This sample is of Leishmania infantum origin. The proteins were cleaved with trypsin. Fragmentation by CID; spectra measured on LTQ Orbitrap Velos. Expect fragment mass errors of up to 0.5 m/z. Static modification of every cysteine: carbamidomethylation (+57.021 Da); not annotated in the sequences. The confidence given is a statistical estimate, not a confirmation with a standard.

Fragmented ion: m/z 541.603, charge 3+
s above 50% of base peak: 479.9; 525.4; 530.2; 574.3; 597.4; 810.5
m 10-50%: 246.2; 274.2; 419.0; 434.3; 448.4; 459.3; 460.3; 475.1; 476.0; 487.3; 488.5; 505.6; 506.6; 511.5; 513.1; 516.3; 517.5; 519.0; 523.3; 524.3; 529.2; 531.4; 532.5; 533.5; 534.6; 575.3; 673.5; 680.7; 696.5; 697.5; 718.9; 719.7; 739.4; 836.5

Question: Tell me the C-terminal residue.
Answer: R (arginine).

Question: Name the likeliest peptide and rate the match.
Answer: SHSVYVYNVNLDGR [98%]

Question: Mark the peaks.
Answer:
mz,ion
419.0,b7^2
460.3,y4
476.0,y8^2 or b8^2
516.3,b9-H2O^2 or y9-H2O^2
525.4,y9^2 or b9^2
574.3,y5 or b5
673.5,y6 or b6
696.5,b12^2
836.5,b7

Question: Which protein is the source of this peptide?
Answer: Hypothetical_protein_-_conserved (LINF_080010800, A0A6L0WR05), residues 212 to 225.

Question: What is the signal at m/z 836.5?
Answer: At m/z 836.5 the ion is b7, which denotes the first 7 residues (SHSVYVY), charge 1+.

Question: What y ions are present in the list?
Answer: y4.